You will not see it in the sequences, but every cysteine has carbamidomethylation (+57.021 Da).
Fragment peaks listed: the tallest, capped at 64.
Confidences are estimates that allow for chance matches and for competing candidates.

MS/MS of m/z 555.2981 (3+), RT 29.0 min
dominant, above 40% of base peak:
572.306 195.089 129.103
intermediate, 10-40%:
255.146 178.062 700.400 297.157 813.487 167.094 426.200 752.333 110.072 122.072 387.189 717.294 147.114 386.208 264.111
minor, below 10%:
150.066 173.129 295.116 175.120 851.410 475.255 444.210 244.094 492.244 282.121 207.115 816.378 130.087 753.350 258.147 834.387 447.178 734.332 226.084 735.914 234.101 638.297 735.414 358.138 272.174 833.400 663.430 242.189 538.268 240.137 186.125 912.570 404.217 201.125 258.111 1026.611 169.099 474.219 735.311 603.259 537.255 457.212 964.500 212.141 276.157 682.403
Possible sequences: {"GHSLNENVLKPAQEK": "99%"}
Modifications: none; Molecular formula: C71H118N22O24; Calculated monoisotopic mass: 1662.8689 Da; Precursor mass error: +2.1 ppm; Share of listed intensity explained: 73%; Cleavages seen: 11 of 14; Organism: Homo sapiens
Peak labels: {"imm. H": 110.072, "y(1)-H2O": 129.103, "y(1)-NH3": 130.087, "y(1)": 147.114, "a(2)": 167.094, "int. PA": 169.099, "int. SL-CO": 173.129, "b(2)": 195.089, "int. SL": 201.125, "int. NE-H2O": 226.084, "int. LK": 242.189, "int. NE": 244.094, "int. QE": 258.111, "y(2)-H2O": 258.147, "b(3)-H2O": 264.111, "y(2)": 276.157, "b(3)": 282.121, "int. PAQ": 297.157, "int. NEN": 358.138, "y(3)-H2O": 386.208, "y(3)-NH3": 387.189, "y(3)": 404.217, "b(8)²⁺": 426.200, "int. SLNE": 444.210, "y(4)": 475.255, "y(5)": 572.306, "b(6)": 638.297, "y(6)-H2O": 682.403, "y(6)": 700.400, "b(7)-H2O": 734.332, "b(7)-NH3": 735.311, "y(13)²⁺": 735.414, "y(13)²⁺ M+1": 735.914, "b(7)": 752.333, "y(7)": 813.487, "b(8)-H2O": 833.400, "b(8)-NH3": 834.387, "b(8)": 851.410, "y(8)": 912.570, "b(9)": 964.500, "y(9)": 1026.611}

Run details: Organism(s): Homo sapiens. Precursors were fragmented using HCD.